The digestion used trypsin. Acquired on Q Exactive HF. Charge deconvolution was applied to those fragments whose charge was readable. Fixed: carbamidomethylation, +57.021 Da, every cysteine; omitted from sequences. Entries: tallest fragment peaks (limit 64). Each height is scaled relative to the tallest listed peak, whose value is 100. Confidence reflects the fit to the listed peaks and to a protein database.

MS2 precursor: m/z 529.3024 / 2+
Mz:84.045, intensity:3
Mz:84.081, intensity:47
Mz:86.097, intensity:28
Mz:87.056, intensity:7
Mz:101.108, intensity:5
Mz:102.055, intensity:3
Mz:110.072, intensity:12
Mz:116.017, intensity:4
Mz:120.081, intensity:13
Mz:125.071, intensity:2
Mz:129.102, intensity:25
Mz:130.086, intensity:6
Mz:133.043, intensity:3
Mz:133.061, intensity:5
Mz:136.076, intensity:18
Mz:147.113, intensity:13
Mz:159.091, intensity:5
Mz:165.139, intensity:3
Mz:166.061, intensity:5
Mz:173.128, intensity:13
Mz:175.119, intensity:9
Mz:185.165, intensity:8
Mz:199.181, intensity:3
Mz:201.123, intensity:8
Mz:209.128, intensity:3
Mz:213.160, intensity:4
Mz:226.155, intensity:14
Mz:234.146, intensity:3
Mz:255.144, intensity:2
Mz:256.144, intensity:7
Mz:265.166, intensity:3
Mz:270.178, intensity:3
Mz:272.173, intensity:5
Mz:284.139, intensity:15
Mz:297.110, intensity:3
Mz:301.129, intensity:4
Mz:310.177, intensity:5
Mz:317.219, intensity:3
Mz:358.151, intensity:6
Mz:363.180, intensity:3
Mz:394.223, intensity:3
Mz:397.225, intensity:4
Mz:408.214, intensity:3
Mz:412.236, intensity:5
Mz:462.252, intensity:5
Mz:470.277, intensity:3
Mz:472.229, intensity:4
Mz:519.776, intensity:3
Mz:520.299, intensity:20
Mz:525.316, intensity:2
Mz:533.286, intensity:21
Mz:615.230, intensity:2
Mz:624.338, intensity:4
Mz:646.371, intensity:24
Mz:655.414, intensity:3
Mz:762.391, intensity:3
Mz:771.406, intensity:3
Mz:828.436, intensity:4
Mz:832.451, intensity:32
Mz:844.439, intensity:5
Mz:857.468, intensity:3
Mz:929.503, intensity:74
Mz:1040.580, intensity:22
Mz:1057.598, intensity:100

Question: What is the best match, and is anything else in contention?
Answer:
* KPWIAVGMR (confidence 0.99)

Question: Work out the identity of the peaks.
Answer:
- 84.081: imm K-NH3
- 86.097: imm L/I
- 101.108: a1
- 159.091: imm W
- 175.119: y1
- 209.128: b2-NH3
- 226.155: b2
- 363.180: y3
- 394.223: b3-H2O
- 397.225: int. PWI
- 408.214: y7-NH3++
- 412.236: b3
- 462.252: y4
- 470.277: int. WIAV
- 520.299: precursor-H2O++
- 525.316: b4
- 533.286: y5
- 646.371: y6
- 832.451: y7
- 929.503: y8
- 1057.598: precursor

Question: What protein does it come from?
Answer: Delta(24)-sterol reductase (DIM, Q39085), residues 90 to 98.

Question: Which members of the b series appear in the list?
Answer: b2, b3 and b4.

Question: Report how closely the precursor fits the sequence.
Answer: Referenced to the computed m/z of 529.3024, the error is 0.0 ppm.

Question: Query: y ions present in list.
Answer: y1, y3, y4, y5, y6, y7 and y8.